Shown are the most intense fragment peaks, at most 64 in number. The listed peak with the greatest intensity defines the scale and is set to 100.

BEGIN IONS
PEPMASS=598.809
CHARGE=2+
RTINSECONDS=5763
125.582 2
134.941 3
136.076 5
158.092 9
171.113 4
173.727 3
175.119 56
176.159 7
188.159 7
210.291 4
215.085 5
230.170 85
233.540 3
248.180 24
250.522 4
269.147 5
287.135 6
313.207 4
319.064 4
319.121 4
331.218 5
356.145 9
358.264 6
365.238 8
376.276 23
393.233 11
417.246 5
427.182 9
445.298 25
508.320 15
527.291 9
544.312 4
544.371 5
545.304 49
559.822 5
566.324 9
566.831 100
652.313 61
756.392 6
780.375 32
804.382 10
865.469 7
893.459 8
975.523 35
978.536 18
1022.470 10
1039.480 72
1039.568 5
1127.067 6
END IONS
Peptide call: (tmt)-YSGDQLER (95%)
Mods: a TMT 6/10/11-plex tag on the N-terminus
Chemical formula: C48[13C]4H82N13[15N]O18
Measured neutral mass: 1195.603 Da
Stretches of unproven order: S2-D4
Fragment ions:
mz,ion
136.08,Y immonium
158.09,y1-NH3
175.12,y1
230.17,tag ion
287.14,y2-NH3
365.24,a1
393.23,b1
417.25,y3
527.29,y4-H2O
545.30,y4
652.31,b4
780.38,b5
804.38,y7
893.46,b6

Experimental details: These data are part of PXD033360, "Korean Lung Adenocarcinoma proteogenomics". The sample analysed here came from Homo sapiens. Sample conditions: material: lung tissue; clinical group: never-smoker lung adenocarcinoma without EGFR or ALK alteration; extract: tryptic peptides, high-pH reversed-phase fraction, global proteome; fraction: 16. Protein digestion was performed with trypsin. Acquisition details: instrument Q Exactive, fragmentation HCD.